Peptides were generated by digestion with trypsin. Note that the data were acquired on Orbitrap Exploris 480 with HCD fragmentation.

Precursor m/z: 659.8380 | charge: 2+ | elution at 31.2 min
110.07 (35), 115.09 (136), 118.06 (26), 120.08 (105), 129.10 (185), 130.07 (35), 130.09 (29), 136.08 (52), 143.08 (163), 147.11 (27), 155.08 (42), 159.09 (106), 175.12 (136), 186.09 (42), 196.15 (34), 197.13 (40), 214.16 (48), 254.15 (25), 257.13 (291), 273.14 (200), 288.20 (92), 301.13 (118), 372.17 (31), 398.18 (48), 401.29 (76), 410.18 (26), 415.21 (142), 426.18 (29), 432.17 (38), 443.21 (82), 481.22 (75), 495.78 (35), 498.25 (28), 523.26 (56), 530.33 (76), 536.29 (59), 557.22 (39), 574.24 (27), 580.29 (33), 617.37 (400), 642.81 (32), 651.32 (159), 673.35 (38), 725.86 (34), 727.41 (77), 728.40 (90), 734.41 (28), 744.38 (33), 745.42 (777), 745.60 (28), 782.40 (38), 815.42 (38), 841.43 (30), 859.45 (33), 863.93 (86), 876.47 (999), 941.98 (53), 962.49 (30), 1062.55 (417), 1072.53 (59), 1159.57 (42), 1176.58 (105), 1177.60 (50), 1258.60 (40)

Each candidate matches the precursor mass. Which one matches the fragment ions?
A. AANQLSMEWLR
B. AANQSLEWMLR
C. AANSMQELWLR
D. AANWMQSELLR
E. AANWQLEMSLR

Choice D (AANWMQSELLR). Matched b and y ions by option: 6 for A, 6 for B, 6 for C, 13 for D and 8 for E.

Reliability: firm
Annotated peaks: y7 (876.47), y6 (745.42), y8 (1062.55), y5 (617.37), b3 (257.13), int NW-CO (273.14), b2 (143.08), prec-NH3++ (651.32), a4 (415.21), y1 (175.12), a2 (115.09), int NW (301.13), imm. W (159.09), y9 (1176.58), y2 (288.20), y6-NH3 (728.40), b4 (443.21), y6-H2O (727.41), y4 (530.33), y3 (401.29), y8-NH3++ (523.26), y9-NH3 (1159.57), int AN (186.09), b5-NH3 (557.22), int NWM (432.17), y7-NH3 (859.45), y9-NH3++ (580.29), int ANW (372.17), b4-NH3 (426.18), b5 (574.24)